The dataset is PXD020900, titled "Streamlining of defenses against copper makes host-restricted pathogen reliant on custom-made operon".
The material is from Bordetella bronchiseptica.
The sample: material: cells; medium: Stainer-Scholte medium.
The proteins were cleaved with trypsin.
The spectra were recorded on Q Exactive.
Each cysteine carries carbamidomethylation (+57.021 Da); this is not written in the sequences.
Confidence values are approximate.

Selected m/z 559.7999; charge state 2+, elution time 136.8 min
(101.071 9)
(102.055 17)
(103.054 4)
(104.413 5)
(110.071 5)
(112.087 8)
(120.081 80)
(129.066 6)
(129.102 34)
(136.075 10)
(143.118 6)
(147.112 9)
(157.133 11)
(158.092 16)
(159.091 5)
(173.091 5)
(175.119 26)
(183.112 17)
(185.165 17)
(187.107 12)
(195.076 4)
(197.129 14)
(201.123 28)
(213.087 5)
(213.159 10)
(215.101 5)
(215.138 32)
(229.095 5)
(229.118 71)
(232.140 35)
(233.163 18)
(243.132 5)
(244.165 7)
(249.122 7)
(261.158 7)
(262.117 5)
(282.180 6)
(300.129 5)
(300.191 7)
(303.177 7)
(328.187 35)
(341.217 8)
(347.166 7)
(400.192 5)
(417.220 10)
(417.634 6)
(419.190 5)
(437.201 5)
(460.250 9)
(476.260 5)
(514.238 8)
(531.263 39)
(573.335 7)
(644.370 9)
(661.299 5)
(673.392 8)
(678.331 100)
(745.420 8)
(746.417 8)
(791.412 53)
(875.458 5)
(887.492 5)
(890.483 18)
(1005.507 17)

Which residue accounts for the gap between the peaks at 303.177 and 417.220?
The residue mass of asparagine (N) is 114.043, which matches the gap of 114.043.

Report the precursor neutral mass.
1117.585 Da, obtained as 2 × (m/z − 1.00728).

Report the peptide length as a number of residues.
A total of 10 residues.

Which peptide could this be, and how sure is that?
LDVLFNNAGR (0.99)

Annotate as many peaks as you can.
y1 at 175.119 | y2 at 232.140 | y3 at 303.177 | y4 at 417.220 | y5 at 531.263 | y6 at 678.331 | y7 at 791.412 | y8 at 890.483 | y9 at 1005.507 | b2 at 229.118 | b3 at 328.187 | y1-NH3 at 158.092 | y4-NH3 at 400.192 | y5-NH3 at 514.238 | y6-NH3 at 661.299 | a2 at 201.123 | a3 at 300.191 | int(AG-CO) at 101.071 | int(AG) at 129.066 | int(VL-CO) at 185.165 | int(DV-CO) at 187.107 | int(VL) at 213.159 | int(DV) at 215.101 | int(NN) at 229.095 | int(LF-CO) at 233.163 | int(LF) at 261.158 | int(FN) at 262.117 | int(NNA) at 300.129 | immonium R-NH3 at 112.087 | immonium F at 120.081

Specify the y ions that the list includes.
y1, y2, y3, y4, y5, y6, y7, y8 and y9.

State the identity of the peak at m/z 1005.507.
For m/z 1005.507, the assignment is y9: the last 9 residues (DVLFNNAGR), charge 1+.